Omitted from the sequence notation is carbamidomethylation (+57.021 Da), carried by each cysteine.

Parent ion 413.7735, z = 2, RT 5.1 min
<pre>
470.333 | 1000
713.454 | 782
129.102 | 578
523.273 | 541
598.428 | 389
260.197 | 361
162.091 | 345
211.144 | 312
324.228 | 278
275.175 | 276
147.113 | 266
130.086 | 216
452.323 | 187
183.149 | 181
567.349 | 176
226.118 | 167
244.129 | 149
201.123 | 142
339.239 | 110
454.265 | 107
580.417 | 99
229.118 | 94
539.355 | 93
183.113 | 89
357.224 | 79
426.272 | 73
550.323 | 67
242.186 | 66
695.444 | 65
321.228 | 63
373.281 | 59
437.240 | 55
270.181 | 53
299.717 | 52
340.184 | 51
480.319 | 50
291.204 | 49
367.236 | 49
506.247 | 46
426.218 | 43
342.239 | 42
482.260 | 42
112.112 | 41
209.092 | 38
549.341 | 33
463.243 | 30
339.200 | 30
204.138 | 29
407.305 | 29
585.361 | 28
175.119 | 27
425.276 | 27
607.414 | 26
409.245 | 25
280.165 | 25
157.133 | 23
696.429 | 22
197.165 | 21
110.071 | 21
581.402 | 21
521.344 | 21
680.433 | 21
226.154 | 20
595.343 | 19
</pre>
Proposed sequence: IDKPILK - 90%
Modifications: none | Chemical formula: C39H71N9O10 | Precursor error: +0.1 ppm | Cleavages seen: 6 of 6 | Measured neutral mass: 825.532 Da | Order not shown by the fragments: none
Peak assignments: 147.11 -> y(1) +K, 260.20 -> y(2) +L, 373.28 -> y(3) +I, 470.33 -> y(4) +P, 598.43 -> y(5) +K, 299.72 -> y(5)²⁺, 713.45 -> y(6) +D, 229.12 -> b(2) +ID, 454.27 -> b(4) +KP, 567.35 -> b(5) +I, 680.43 -> b(6) +L, 129.10 -> y(1)-H2O, 130.09 -> y(1)-NH3, 242.19 -> y(2)-H2O, 452.32 -> y(4)-H2O, 581.40 -> y(5)-NH3, 291.20 -> y(5)-NH3²⁺, 695.44 -> y(6)-H2O, 696.43 -> y(6)-NH3, 339.20 -> b(3)-H2O, 340.18 -> b(3)-NH3, 437.24 -> b(4)-NH3, 549.34 -> b(5)-H2O, 550.32 -> b(5)-NH3, 275.18 -> b(5)-H2O²⁺, 201.12 -> a(2), 426.27 -> a(4), 539.36 -> a(5), 183.15 -> internal PI-CO, 211.14 -> internal PI, 226.15 -> internal KP, 244.13 -> internal DK, 324.23 -> internal PIL, 339.24 -> internal KPI

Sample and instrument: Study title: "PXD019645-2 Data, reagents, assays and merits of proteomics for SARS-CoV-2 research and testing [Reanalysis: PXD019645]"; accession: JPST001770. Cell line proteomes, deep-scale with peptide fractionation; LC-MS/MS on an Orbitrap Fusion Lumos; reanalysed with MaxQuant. Enzyme: trypsin. Instrument = Orbitrap Fusion Lumos.